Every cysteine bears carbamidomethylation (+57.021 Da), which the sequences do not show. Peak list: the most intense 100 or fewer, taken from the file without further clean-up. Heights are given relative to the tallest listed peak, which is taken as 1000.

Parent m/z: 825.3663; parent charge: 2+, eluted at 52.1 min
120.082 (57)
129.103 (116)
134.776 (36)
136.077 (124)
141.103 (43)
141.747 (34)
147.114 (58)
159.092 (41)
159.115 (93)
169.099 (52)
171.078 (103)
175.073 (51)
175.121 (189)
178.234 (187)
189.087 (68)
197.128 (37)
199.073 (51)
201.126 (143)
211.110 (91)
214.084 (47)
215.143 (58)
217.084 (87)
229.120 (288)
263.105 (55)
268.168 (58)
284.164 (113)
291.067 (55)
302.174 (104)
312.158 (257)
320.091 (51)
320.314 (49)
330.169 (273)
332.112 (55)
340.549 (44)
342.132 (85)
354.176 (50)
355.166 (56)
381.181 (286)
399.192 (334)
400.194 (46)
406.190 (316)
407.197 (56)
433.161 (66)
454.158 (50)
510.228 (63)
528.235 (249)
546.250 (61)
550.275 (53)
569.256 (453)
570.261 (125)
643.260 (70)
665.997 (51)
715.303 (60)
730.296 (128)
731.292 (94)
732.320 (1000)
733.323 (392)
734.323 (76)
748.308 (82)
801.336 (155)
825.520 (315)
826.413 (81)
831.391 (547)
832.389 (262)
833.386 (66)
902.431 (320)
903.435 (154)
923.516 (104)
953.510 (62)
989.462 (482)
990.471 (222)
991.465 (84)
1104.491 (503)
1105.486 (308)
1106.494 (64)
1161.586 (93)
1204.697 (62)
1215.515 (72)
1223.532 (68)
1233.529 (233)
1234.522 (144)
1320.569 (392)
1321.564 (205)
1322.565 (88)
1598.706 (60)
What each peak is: 175.12 = y(1) +R, 406.19 = y(3) +CA, 569.26 = y(4) +Y, 732.32 = y(5) +Y, 831.39 = y(6) +V, 902.43 = y(7) +A, 989.46 = y(8) +S, 1104.49 = y(9) +D, 1233.53 = y(10) +E, 1320.57 = y(11) +S, 229.12 = b(2) +[+27.9949]-SL, 330.17 = b(3) +T, 546.25 = b(5) +SE, 748.31 = b(7) +DS, 1215.52 = y(10)-H2O, 211.11 = b(2)-H2O, 312.16 = b(3)-H2O, 399.19 = b(4)-H2O, 528.24 = b(5)-H2O, 643.26 = b(6)-H2O, 730.30 = b(7)-H2O, 801.34 = b(8)-H2O, 201.13 = a(2), 302.17 = a(3), 171.08 = TS-H2O internal, 189.09 = TS internal, 199.07 = SE-H2O internal, 215.14 = LT internal, 217.08 = SE internal, 332.11 = SED internal, 433.16 = TSED internal, 136.08 = imm Y, 400.19 = b(4)-H2O+i, 407.20 = y(3)+i, 570.26 = y(4)+i, 733.32 = y(5)+i, 734.32 = y(5)+2i, 832.39 = y(6)+i, 833.39 = y(6)+2i, 903.44 = y(7)+i, 990.47 = y(8)+i, 1105.49 = y(9)+i, 1106.49 = y(9)+2i, 1234.52 = y(10)+i, 1321.56 = y(11)+i, 1322.57 = y(11)+2i
Call: [+27.9949]-SLTSEDSAVYYCAR
Confidence in the match: 0.85
Next best: S[+27.9949]LTSEDSAVYYCAR, probability 0.05
Too few site-determining ions to place the modification firmly.
Formula: C69H104N18O27S
Calculated monoisotopic mass: 1648.7039 Da
Precursor mass error: +8.6 ppm
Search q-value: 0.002
Measured neutral mass: 1648.718 Da
Residues the ladder does not order: S1-L2, C12-A13

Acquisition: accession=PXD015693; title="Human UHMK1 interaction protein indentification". In terms of species, the sample is from Homo sapiens. Experimental condition: strain: HEK293T; material: cells; extract: anti-Flag M2 immunoprecipitate, SDS-PAGE gel; method: LCQ Classic ion trap MS/MS. For digestion, trypsin was used. The experiment used HCD for fragmentation.